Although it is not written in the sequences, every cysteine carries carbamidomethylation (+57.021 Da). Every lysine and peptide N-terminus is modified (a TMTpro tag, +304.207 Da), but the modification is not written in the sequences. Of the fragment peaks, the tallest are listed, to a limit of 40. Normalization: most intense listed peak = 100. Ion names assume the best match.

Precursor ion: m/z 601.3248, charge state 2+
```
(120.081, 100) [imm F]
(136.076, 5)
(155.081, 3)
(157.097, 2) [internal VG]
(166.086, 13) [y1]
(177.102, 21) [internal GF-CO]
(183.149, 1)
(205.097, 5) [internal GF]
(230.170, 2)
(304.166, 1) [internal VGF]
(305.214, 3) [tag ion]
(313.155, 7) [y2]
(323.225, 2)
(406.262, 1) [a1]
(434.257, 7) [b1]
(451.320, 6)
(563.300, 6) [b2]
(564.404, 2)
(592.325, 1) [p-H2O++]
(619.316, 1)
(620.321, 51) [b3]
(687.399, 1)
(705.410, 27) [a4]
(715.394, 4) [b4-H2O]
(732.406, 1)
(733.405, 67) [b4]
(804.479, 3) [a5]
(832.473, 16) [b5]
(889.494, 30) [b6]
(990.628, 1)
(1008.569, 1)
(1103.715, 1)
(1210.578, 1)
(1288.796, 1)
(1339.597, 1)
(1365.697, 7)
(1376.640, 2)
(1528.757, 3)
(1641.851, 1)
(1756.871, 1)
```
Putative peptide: EEGIVGFF, very strong, 99%
Modifications: only the fixed ones | Formula: C51[13C]7H85N9[15N]2O16 | Precursor error: -0.1 ppm | Explained intensity: 89% | Cleavages seen: 7 of 7 | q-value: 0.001 | Measured neutral mass: 1200.635 Da | Peptide ends: one end was not made by the enzyme

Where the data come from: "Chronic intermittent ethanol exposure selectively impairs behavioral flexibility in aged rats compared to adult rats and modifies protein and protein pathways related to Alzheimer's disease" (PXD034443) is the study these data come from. Sample organism: Rattus norvegicus. Sample conditions: material: hippocampus; time: young adult (8 weeks old at start); tmt mix: ethanol gavage and water gavage rats; fraction: 21. The enzyme used for digestion was trypsin. Source instrument: Q Exactive HF.